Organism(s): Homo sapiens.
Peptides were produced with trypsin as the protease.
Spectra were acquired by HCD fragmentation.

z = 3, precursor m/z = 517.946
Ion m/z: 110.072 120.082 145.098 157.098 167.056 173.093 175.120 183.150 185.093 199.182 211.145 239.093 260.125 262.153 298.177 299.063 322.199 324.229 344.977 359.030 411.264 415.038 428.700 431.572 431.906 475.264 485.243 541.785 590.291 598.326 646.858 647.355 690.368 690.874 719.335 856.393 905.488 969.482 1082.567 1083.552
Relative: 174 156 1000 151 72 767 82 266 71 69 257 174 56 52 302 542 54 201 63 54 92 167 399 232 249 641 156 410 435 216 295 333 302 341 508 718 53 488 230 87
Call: TASPIILHEN[+0.9840]NVSR
Confidence in the match: 0.98
Chemical formula: C66H110N20O23; Calculated mass: 1550.8053 Da; Share of listed intensity explained: 86%; Bonds covered: 11 of 13; Protein: Mediator of RNA polymerase II transcription subunit 1 (MED1, Q15648); Organism: Homo sapiens; Observed mass: 1550.816 Da
Assignments: a2 = 145.10; b2 = 173.09; y7 = 856.39; y4 = 475.26; y6 = 719.34; y8 = 969.48; y5 = 590.29; y9++ = 541.79; y7++ = 428.70; y12++ isotope = 690.87; y11++ isotope = 647.36; y12++ = 690.37; internal SPI = 298.18; y11++ = 646.86; internal PI-CO = 183.15; internal PI = 211.15; y11+++ isotope = 431.91; y11+++ = 431.57; y9 = 1082.57; y10++ = 598.33; internal PII = 324.23; imm H = 110.07; y8++ = 485.24; internal SP-CO = 157.10; internal SPII = 411.26; y1 = 175.12; internal SP = 185.09; b3 = 260.13; y2 = 262.15